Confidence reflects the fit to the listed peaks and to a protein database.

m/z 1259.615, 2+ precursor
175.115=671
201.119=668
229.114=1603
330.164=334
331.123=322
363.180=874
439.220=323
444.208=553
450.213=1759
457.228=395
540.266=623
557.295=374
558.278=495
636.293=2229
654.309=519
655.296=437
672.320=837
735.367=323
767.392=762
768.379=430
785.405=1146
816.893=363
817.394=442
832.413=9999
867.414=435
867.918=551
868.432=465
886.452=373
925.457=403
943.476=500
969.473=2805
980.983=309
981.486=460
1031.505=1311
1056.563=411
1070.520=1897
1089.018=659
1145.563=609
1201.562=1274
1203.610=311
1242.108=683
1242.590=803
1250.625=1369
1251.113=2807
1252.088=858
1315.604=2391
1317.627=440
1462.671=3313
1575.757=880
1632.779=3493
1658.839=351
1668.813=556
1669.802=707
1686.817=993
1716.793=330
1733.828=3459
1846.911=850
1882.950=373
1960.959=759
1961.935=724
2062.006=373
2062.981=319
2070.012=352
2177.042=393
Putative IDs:
#1 EVIDTNLTGLFNMTHPVWSGMR 0.99
Modifications: none | Molecular formula: C111H172N30O33S2 | Monoisotopic mass: 2517.2145 Da | Protein match: Acetoacetyl-CoA reductase (phaB, P50204) | Location: 101-122 | Species: Paracoccus denitrificans | Order not fixed by the main ion series: E1-V2, G20-R22
Explained peaks: 330.16: IDT internal, 331.12: DTN internal, 363.18: y3, 439.22: b4-H2O, 444.21: IDTN internal, 450.21: y4, 457.23: b4, 540.27: b5-H2O, 558.28: b5, 636.29: y5, 654.31: b6-H2O, 655.30: b6-NH3, 672.32: b6, 735.37: y6, 767.39: b7-H2O, 768.38: b7-NH3, 785.41: b7, 816.89: y14(2+), 817.39: y14(2+) M+1, 832.41: y7, 867.41: y15(2+), 867.92: y15(2+) M+1, 886.45: b8, 925.46: b9-H2O, 943.48: b9, 969.47: y8, 980.98: y17(2+), 981.49: y17(2+) M+1, 1031.51: y18(2+), 1056.56: b10, 1070.52: y9, 1089.02: y19(2+), 1145.56: y20(2+), 1201.56: y10, 1251.11: precursor-NH3(2+), 1315.60: y11, 1462.67: y12, 1575.76: y13, 1632.78: y14, 1668.81: b15-H2O, 1669.80: b15-NH3, 1686.82: b15, 1716.79: y15-NH3, 1733.83: y15, 1846.91: y16, 1882.95: b17, 1960.96: y17, 2062.01: y18, 2177.04: y19

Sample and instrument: Origin (species): Paracoccus denitrificans SD1. Recorded for this sample: material: cells. The proteins were cleaved with trypsin. MS2 spectra: HCD, acquired on Orbitrap Exploris 480.